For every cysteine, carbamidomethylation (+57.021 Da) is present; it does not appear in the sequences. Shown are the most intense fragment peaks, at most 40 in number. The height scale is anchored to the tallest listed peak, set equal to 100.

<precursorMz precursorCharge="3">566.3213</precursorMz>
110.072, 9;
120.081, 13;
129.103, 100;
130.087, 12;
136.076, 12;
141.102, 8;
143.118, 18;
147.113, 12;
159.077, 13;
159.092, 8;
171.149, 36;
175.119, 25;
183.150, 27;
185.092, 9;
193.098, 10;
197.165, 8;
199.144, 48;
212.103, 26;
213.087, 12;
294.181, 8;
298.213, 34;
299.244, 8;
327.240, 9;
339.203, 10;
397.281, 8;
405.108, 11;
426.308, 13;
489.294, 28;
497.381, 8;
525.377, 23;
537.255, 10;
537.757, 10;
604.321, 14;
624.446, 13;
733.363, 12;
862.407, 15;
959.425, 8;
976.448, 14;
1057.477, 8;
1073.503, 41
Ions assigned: 175.12: y(1) +R, 489.29: y(3) +WK, 604.32: y(4) +D, 733.36: y(5) +E, 862.41: y(6) +E, 976.45: y(7) +N, 1073.50: y(8) +P, 537.26: y(8)²⁺, 327.24: b(3) +KVV, 426.31: b(4) +V, 525.38: b(5) +V, 624.45: b(6) +V, 959.43: y(7)-NH3, 299.24: a(3), 497.38: a(5), 298.21: int(VVV), 397.28: int(VVVV), 159.09: immonium W, 537.76: y(8)²⁺ isotope
Peptide candidates:
1. KVVVVVPNEEDWKR (near certain)
Modifications: none
Chemical formula: C77H125N21O22
Precursor mass error: +6.6 ppm
Intensity explained: 42%
From protein: Heterogeneous nuclear ribonucleoprotein U-like protein 2 (Hnrnpul2, Q00PI9)
Position in protein: 556-569
Neutral mass: 1695.942 Da

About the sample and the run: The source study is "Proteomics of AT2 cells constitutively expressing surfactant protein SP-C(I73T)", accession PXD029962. The sample originates from Mus musculus. Conditions of this sample: strain: C57BL/6J; material: isolated lung alveolar type 2 cells; genotype: wild type (WT/CreERT). Peptides were produced with trypsin as the protease. The peptide ions were fragmented by HCD; the mass spectrometer was Q Exactive HF.